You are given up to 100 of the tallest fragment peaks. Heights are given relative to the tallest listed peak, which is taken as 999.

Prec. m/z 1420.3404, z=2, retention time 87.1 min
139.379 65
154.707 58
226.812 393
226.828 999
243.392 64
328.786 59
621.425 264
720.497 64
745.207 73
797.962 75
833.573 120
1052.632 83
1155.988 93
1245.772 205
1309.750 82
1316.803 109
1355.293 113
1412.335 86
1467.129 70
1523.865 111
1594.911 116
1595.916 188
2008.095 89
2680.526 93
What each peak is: 621.425 y3, 720.497 y4, 797.962 b9 2+, 833.573 y5, 1052.632 b3, 1245.772 y9, 1309.750 b6, 1316.803 y10, 1523.865 b8, 1594.911 b9, 1595.916 b9 13C
Leading candidate: [TMTpro]-WK[TMTpro]EGEATLAPSLDLVGK[TMTpro]I (0.90)
Modified residues: a TMTpro tag on the N-terminus, a TMTpro tag on K2 and a TMTpro tag on K17
Precursor mass error: -0.5 ppm
Matched intensity: 39%
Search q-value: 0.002

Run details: Protease: trypsin. Acquired on Orbitrap Fusion Lumos.